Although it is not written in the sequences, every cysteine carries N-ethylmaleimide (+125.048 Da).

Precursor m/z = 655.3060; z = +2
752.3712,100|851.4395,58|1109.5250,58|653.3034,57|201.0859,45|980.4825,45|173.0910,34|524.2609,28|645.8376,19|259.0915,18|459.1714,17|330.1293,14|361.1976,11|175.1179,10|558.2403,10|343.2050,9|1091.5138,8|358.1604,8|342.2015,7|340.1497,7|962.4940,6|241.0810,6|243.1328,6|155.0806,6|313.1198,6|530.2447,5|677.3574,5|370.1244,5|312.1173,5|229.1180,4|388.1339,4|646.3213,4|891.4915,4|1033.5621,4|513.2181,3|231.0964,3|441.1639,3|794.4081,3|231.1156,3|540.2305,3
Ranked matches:
#1 AEEEVVEYWR: 0.99
Formula: C59H84N14O20
Matched intensity: 87%
Backbone bonds with an ion: 8 of 9
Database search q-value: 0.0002
Order not fixed by the main ion series: A1-E2
What each peak is: y1 (175.1179), y2 (361.1976), y3 (524.2609), y4 (653.3034), y5 (752.3712), y6 (851.4395), y7 (980.4825), y8 (1109.5250), b2 (201.0859), b3 (330.1293), b4 (459.1714), b5 (558.2403), y8-H2O (1091.5138), b3-H2O (312.1173), b4-H2O (441.1639), b5-H2O (540.2305), a2 (173.0910), a5 (530.2447), int. EV (229.1180), int. EE-CO (231.0964), int. EE-H2O (241.0810), int. EE (259.0915), int. EEV-H2O (340.1497), int. EEV (358.1604), int. EEE-H2O (370.1244), int. EEE (388.1339)

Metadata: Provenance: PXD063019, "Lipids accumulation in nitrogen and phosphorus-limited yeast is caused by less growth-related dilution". The study's record names Yarrowia lipolytica and Rhodotorula toruloides. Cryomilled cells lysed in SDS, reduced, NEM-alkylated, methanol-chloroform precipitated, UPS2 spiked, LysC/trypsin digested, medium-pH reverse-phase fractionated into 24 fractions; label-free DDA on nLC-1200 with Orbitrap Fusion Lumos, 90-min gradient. The sample: strain: IFO0880; material: cells; method: label-free data-dependent acquisition, Orbitrap Fusion Lumos. Digestion: trypsin. Fragmented using HCD.